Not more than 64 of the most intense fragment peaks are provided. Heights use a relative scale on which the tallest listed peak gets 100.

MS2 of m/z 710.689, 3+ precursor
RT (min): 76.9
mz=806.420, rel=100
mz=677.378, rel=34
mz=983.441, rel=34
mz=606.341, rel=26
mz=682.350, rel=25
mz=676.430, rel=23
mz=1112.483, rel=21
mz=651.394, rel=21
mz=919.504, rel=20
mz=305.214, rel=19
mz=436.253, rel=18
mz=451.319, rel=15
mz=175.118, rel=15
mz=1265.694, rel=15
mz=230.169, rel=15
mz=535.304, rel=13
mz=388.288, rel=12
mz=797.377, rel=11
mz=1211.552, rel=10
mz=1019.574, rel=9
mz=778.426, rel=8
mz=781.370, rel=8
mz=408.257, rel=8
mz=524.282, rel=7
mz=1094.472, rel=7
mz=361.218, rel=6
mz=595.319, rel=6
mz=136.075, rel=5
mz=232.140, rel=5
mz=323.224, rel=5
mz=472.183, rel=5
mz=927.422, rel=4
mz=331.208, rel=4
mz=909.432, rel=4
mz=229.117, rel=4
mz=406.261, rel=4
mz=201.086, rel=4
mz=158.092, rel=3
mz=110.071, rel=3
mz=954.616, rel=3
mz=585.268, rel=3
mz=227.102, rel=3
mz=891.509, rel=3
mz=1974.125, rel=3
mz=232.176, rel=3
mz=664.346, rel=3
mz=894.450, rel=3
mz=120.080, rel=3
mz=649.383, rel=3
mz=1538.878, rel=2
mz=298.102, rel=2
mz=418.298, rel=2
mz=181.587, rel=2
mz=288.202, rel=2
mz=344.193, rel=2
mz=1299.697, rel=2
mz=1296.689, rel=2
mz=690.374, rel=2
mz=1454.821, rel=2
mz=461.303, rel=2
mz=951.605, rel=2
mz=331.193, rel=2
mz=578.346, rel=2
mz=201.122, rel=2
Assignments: b5 = 806.420; b4 = 677.378; y9 = 983.441; b3 = 606.341; y6 = 682.350; y10 = 1112.483; b6 = 919.504; tag ion = 305.214; y1 = 175.118; b2 = 535.304; y7 = 797.377; y11 = 1211.552; a5 = 778.426; y4 = 524.282; y10-H2O = 1094.472; y3 = 361.218; y5 = 595.319; Imm-Y = 136.075; internal VE = 229.117; b1 = 406.261; internal EA = 201.086; y1-NH3 = 158.092; a6 = 891.509; y6-H2O = 664.346; a4 = 649.383; y3-NH3 = 344.193; a3 = 578.346; internal VE-CO = 201.122
Suggested sequence: [TMTpro]-TEAAEIVEGEDSAYSVR - near certain
Modifications: a TMTpro tag on the N-terminus
Chemical formula: C84[13C]7H145N21[15N]2O35
Matched intensity: 64%
Cleavages seen: 14 of 16
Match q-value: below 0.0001
Protein: Filamin-C (Flnc, Q8VHX6)
Taxon: Mus musculus

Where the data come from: The sample is from Mus musculus. Recorded for this sample: material: chondrocytes; extract: total protein (unenriched); fraction: 05. The proteins underwent trypsin digestion. The mass spectrometer used for acquisition was Orbitrap Fusion Lumos.